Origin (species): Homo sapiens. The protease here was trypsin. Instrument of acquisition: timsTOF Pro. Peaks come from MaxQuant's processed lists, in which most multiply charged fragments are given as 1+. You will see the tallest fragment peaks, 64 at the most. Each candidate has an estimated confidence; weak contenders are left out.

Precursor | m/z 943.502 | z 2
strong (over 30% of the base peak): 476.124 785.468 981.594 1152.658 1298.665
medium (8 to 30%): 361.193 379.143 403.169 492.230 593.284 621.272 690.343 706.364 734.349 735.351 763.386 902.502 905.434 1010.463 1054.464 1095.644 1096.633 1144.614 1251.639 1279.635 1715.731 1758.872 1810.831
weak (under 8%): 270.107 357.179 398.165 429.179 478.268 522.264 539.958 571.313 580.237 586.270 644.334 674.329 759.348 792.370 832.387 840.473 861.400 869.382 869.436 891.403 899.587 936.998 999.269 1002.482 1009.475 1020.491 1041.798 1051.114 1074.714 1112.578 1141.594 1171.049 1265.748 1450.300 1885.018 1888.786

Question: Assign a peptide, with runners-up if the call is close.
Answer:
1. LEC[Carbamidomethyl]FALGNPVPTIIWR (confident)

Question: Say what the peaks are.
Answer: y2 (361.19) | int C[Carbamidomethyl]FA (379.14) | b3 (403.17) | int C[Carbamidomethyl]FAL (492.23) | b5 (621.27) | a6 (706.36) | b6 (734.35) | y6 (785.47) | b8 (905.43) | y8 (981.59) | b9 (1002.48) | y9 (1095.64) | y10 (1152.66) | y11 (1265.75)

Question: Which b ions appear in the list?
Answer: b3, b5, b6, b8 and b9.

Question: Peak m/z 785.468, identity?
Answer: m/z 785.468 is labelled y6, which refers to the last 6 residues (PTIIWR), charge 1+.

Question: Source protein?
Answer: Contactin-4 (CNTN4, Q8IWV2), residues 245 to 260.